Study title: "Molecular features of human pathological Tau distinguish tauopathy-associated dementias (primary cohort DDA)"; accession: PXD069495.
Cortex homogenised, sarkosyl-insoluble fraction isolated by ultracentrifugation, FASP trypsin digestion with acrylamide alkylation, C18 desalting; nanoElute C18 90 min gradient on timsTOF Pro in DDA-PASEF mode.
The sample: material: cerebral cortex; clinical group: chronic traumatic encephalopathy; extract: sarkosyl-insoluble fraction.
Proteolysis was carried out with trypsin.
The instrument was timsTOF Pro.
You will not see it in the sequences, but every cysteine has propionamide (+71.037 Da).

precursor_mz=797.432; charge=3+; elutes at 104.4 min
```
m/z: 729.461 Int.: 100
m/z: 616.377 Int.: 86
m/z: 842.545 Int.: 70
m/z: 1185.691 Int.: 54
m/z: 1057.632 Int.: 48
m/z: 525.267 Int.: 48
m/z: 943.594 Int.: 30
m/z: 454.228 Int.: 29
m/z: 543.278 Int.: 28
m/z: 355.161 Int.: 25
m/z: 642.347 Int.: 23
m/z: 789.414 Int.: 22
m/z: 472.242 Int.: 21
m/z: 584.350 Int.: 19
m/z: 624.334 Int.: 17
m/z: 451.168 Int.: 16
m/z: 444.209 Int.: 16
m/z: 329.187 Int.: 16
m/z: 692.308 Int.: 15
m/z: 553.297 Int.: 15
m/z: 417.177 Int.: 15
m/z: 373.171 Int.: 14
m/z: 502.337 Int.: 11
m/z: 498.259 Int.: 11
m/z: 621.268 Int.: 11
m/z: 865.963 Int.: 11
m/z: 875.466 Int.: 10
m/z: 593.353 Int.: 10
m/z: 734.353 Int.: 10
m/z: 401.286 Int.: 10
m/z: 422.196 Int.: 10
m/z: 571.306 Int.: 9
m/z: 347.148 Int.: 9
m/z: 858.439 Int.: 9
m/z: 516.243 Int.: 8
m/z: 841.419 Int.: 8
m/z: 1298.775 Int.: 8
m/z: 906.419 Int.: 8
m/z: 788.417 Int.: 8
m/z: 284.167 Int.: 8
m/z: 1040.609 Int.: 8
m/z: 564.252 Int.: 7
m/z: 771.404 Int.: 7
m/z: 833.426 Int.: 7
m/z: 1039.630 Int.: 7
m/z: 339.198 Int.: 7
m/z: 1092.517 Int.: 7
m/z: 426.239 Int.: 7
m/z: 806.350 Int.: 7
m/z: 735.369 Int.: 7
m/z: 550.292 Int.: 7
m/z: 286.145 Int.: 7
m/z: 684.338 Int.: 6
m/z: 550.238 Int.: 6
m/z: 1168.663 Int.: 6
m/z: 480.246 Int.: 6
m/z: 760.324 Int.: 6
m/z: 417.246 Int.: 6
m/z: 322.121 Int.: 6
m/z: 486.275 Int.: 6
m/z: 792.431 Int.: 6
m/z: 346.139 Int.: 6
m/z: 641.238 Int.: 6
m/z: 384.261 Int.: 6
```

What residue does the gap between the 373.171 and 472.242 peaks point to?
Taking the difference yields 99.071, in agreement with valine (V), residue mass 99.068.

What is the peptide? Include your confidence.
VDASVAVFCEIQNTLINTLIR
Confidence: very strong
Not ruled out: none

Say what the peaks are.
322.121 = int FC, 355.161 = b4-H2O, 373.171 = b4, 384.261 = y3-NH3, 401.286 = y3, 417.177 = int CEI, 417.246 = int VAVF, 451.168 = int FCE, 454.228 = b5-H2O, 472.242 = b5, 502.337 = y4, 525.267 = b6-H2O, 543.278 = b6, 564.252 = int FCEI, 584.350 = y10-H2O^2, 593.353 = y10^2, 616.377 = y5, 624.334 = b7-H2O, 642.347 = b7, 729.461 = y6, 771.404 = b8-H2O, 789.414 = b8, 792.431 = y13-H2O^2, 842.545 = y7, 865.963 = y14-H2O^2, 943.594 = y8, 1039.630 = y9-H2O, 1040.609 = y9-NH3, 1057.632 = y9, 1092.517 = b10, 1168.663 = y10-NH3, 1185.691 = y10, 1298.775 = y11

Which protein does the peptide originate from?
Short/branched chain specific acyl-CoA dehydrogenase, mitochondrial (ACADSB, P45954), residues 131 to 151.